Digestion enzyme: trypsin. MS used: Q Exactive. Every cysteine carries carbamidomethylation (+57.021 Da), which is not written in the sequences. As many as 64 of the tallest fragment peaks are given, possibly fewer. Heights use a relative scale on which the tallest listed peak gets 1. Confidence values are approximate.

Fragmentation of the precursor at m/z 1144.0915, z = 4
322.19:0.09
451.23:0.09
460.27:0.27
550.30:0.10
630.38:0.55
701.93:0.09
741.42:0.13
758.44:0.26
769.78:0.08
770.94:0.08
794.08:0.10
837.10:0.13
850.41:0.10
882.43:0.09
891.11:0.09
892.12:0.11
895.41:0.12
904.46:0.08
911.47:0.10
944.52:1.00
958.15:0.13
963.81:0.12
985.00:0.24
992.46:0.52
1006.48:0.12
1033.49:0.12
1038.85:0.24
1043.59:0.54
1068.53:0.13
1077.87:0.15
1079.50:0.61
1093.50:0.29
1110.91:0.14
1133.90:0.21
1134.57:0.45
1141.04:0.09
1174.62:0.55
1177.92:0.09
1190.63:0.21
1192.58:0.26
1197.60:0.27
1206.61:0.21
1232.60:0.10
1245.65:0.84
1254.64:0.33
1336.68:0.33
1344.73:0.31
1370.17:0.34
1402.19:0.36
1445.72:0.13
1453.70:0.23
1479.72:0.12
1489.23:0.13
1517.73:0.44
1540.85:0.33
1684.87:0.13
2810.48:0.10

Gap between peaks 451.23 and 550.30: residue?
The separation is 99.07, consistent with valine (V) at residue mass 99.07.

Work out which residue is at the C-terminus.
The residue is lysine (K).

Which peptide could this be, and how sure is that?
1. AHLEVHYQDLKDKPFFPSLIEYMSSGPVVAMVWQGLDVVK - secure

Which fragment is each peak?
322.19 is b3, 451.23 is b4, 460.27 is y4, 550.30 is b5, 630.38 is y6, 741.42 is y7-NH3, 758.44 is y7, 770.94 is y14(2+), 850.41 is b7, 891.11 is b22(3+), 911.47 is b15(2+), 944.52 is y8, 963.81 is b24(3+), 985.00 is b16(2+), 1043.59 is y9, 1068.53 is b18-NH3(2+), 1093.50 is b9, 1133.90 is b30(3+), 1174.62 is y10, 1245.65 is y11, 1254.64 is b21(2+), 1344.73 is y12, 1479.72 is b25-H2O(2+), 1540.85 is y14

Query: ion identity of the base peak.
The ion y8 accounts for m/z 944.52: the last 8 residues (WQGLDVVK), charge 1+.

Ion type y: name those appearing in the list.
y4, y6, y7, y8, y9, y10, y11, y12 and y14.

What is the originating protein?
Nucleoside diphosphate kinase (ndk-1, Q93576), residues 46 to 85.